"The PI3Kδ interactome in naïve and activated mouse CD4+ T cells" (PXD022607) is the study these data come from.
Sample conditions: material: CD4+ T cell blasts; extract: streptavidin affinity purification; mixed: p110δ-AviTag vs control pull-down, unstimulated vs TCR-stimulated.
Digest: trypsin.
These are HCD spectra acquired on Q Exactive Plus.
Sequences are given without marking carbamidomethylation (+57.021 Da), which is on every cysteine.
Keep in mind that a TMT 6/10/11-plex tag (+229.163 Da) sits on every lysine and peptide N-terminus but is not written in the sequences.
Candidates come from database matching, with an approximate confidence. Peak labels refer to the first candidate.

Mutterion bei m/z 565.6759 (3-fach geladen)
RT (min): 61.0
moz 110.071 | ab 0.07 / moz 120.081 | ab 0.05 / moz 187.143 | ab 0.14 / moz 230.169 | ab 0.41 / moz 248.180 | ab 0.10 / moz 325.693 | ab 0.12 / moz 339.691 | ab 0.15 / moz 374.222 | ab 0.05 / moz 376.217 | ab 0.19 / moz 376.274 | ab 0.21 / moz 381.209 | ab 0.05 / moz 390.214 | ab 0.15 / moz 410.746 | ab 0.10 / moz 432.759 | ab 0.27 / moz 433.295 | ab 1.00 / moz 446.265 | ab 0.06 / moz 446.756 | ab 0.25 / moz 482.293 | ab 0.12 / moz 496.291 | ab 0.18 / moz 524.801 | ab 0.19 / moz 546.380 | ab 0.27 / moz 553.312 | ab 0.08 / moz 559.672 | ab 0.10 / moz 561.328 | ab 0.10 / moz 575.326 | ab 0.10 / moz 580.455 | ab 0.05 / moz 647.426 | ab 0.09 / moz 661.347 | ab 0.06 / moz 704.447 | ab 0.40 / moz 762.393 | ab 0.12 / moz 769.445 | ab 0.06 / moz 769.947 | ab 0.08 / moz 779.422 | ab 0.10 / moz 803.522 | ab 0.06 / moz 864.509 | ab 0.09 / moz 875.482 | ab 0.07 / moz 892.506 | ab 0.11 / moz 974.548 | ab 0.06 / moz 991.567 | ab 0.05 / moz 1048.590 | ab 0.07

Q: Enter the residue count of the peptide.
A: 11 residues.

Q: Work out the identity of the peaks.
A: [(376.274, "y1 +K"), (433.295, "y2 +G"), (546.380, "y3 +I"), (647.426, "y4 +T"), (704.447, "y5 +G"), (803.522, "y6 +V"), (339.691, "b3^2 +RYE"), (779.422, "b4 +T"), (390.214, "b4^2"), (892.506, "b5 +L"), (446.756, "b5^2"), (991.567, "b6 +V"), (496.291, "b6^2"), (1048.590, "b7 +G"), (524.801, "b7^2"), (575.326, "b8^2 +T"), (661.347, "b3-NH3"), (762.393, "b4-NH3"), (381.209, "b4-H2O^2"), (875.482, "b5-NH3"), (974.548, "b6-NH3"), (864.509, "a5"), (559.672, "prec-H2O^3"), (230.169, "intact tag")]

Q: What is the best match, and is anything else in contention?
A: {"RYETLVGTIGK": "99%"}

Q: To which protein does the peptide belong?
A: M-phase phosphoprotein 6 (Mphosph6, Q9D1Q1), residues 118 to 128.